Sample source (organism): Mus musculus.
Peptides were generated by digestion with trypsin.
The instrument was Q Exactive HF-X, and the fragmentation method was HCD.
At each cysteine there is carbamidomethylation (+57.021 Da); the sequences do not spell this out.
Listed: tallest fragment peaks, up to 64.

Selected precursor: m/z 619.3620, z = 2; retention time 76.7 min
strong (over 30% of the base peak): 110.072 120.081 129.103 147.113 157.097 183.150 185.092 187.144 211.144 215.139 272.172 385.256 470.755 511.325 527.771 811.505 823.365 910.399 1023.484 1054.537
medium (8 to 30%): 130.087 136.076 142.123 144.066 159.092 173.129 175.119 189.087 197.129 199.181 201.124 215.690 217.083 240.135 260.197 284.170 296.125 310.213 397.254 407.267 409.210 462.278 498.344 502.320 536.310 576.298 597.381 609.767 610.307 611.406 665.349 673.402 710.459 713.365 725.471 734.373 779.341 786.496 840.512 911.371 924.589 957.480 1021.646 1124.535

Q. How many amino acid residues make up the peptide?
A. Residue count: 11.

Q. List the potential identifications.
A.
- DTPLTLTVLHK: near certain, 99%

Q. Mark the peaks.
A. y1 = 147.11, y2 = 284.17, y3 = 397.25, y6 = 710.46, y7 = 811.51, y8 = 924.59, y9 = 1021.65, y9++ = 511.33, b2 = 217.08, y1-H2O = 129.10, y1-NH3 = 130.09, y9-H2O++ = 502.32, b3-H2O = 296.13, b4-H2O = 409.21, a2 = 189.09, Imm-H = 110.07